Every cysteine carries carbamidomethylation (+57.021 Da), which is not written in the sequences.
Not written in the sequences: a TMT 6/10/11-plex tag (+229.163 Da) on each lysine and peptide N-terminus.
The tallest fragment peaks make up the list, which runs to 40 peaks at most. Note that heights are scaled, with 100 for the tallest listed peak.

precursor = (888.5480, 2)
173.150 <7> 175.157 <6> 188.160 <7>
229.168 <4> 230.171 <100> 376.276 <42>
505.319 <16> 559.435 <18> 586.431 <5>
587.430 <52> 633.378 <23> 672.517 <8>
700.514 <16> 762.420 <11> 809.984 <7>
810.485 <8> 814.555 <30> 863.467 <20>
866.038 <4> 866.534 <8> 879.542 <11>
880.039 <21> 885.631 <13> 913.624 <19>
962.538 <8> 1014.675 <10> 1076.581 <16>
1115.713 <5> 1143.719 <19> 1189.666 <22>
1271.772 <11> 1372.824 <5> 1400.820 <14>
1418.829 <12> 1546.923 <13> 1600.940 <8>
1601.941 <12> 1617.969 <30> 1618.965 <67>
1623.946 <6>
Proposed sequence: KLNVTEQEK
Posterior probability: 0.99
Next best: nothing close
Elemental formula: C70[13C]12H141N16[15N]3O23
Calculated monoisotopic mass: 1775.0761 Da
Mass error: +3.0 ppm
Backbone bonds with an ion: 8 of 8
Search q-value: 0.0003
From protein: Alpha-enolase (ENO1, P06733)
Protein positions: 81-89
Fragment assignments:
- cleaved tag, 230.17
- b1, 587.43
- y1, 376.28
- b3, 814.56
- y3, 633.38
- y8, 1189.67
- prec-NH3(2+), 880.04
- y5, 863.47
- b6, 1143.72
- b4, 913.62
- a1, 559.44
- y2, 505.32
- y7, 1076.58
- b2, 700.51
- b8, 1400.82
- a4, 885.63
- y4, 762.42
- b7, 1271.77
- prec-H2O(2+), 879.54
- b5, 1014.68
- y6, 962.54
- a2, 672.52
- a6, 1115.71
- a8, 1372.82

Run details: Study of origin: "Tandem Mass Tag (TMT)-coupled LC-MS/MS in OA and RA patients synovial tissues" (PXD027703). organism=Homo sapiens. Sample details: run type: fraction series; material: synovial tissue; mixed groups: rheumatoid arthritis pools and osteoarthritis pools; extract: high pH reversed-phase peptide fraction. enzyme=trypsin. Measured on Q Exactive (HCD).